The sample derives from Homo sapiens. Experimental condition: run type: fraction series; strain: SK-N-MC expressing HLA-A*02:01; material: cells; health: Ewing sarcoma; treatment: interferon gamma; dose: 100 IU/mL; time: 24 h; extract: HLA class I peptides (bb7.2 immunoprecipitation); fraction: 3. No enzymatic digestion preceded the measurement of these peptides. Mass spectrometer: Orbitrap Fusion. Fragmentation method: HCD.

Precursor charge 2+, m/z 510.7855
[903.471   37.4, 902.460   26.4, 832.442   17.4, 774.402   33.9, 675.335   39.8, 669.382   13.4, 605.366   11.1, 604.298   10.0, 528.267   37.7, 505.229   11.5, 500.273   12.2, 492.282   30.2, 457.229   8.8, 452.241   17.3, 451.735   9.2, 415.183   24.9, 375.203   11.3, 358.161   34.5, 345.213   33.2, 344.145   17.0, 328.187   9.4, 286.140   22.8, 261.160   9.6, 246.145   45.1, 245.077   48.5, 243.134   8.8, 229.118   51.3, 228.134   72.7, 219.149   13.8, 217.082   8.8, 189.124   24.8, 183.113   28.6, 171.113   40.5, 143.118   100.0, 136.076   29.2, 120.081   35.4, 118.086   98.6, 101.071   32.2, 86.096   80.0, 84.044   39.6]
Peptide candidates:
* VLDDLLYAV: secure, 99%
PTMs: none
Explained intensity: 24%
Bond coverage: 4 of 8
Protein match: Kelch-like protein 20 (KLHL20, Q9Y2M5)
Fragment ions:
- y1, 118.086
- y2, 189.124
- b3, 328.187
- b6, 669.382
- b7, 832.442
- int. LDD, 344.145
- int. LDDL, 457.229
- imm. L/I, 86.096
- imm. Y, 136.076
Another precursor seems to contribute: GLDELFVQV [z=2] - b2 171.113, y2 246.145, b3 286.140, y3 345.213, b4 415.183, y4 492.282, b5 528.267, y5 605.366, b6 675.335, b7 774.402, b8 902.460